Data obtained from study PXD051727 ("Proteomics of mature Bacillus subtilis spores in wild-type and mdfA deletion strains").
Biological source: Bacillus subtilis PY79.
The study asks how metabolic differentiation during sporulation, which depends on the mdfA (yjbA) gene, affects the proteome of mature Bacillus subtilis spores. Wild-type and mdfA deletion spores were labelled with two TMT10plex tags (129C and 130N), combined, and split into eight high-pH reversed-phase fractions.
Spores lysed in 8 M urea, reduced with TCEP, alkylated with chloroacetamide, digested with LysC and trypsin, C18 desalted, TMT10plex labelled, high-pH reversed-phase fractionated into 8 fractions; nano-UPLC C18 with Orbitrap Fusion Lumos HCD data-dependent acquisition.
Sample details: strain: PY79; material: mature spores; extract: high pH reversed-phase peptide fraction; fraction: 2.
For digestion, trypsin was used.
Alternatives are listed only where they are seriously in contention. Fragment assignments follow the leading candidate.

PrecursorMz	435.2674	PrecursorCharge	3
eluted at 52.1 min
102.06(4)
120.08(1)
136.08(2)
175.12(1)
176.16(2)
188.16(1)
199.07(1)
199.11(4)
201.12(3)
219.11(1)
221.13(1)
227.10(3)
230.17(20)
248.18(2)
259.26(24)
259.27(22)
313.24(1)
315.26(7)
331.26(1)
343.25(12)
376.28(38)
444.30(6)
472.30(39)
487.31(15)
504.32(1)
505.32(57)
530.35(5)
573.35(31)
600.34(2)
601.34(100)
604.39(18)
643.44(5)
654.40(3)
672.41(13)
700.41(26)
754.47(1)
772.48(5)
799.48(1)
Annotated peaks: imm. E = 102.06; intact tag = 230.17; a1 = 315.26; b1 = 343.25; y1 = 376.28; a2 = 444.30; b2 = 472.30; y2-H2O = 487.31; y2 = 505.32; a3 = 573.35; b3 = 601.34; y3 = 604.39; a4 = 672.41; b4 = 700.41; b5 = 799.48
Possible peptides: {"[TMT6plex]-IEEVVEK[TMT6plex]": "almost certain, 99%"}
Chemical formula: C53[13C]8H104N10[15N]2O18
Monoisotopic mass: 1302.7801 Da
Precursor error: +0.2 ppm
Backbone bonds with an ion: 6 of 6
Measured neutral mass: 1302.780 Da